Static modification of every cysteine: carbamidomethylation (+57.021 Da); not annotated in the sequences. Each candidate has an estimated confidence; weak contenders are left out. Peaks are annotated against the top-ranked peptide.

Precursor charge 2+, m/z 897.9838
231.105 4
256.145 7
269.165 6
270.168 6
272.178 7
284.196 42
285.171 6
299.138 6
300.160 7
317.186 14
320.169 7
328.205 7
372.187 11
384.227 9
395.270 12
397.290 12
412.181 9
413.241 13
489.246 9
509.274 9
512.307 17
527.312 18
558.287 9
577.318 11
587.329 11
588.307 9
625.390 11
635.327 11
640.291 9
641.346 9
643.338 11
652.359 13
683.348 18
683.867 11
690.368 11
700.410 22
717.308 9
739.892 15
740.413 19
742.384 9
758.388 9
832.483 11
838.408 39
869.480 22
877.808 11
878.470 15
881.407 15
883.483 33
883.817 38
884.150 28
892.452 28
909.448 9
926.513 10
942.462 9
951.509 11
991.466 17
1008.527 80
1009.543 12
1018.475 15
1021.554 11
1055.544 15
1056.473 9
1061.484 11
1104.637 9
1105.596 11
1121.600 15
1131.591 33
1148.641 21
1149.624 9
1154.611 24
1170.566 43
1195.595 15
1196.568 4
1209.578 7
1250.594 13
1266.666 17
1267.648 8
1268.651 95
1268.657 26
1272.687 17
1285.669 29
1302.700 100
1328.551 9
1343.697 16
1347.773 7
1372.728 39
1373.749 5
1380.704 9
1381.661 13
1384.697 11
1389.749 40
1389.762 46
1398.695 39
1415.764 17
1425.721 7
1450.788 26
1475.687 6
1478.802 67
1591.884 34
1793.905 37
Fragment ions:
| m/z | ion |
|---|---|
| 317.19 | y3 |
| 527.31 | y5 |
| 926.51 | y8 |
| 1055.54 | y9 |
| 1170.57 | y10 |
| 1398.70 | y12 |
| 284.20 | b3 |
| 512.31 | b5 |
| 625.39 | b6 |
| 740.41 | b7 |
| 1154.61 | b10 |
| 1268.65 | b11 |
| 683.35 | b12²⁺ |
| 1478.80 | b13 |
| 739.89 | b13²⁺ |
| 1591.88 | b14 |
| 300.16 | y3-NH3 |
| 413.24 | y4-NH3 |
| 1381.66 | y12-NH3 |
| 1450.79 | a13 |
Best match: VLAIDIDEERNPILAN (prob. 99%)
Modified residues: none
Theoretical neutral mass: 1793.9523 Da
Share of listed intensity explained: 29%
Bonds covered: 11 of 15
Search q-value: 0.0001

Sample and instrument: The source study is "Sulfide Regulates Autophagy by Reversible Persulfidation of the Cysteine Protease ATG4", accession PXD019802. The sample was taken from Arabidopsis thaliana. Sample conditions: genotype: wild type; material: leaf; treatment: abscisic acid; time: 3 h; medium: soil; extract: persulfidated proteins (tag-switch, streptavidin enrichment). Proteolysis: trypsin. The mass spectrometer used for acquisition was TripleTOF 5600.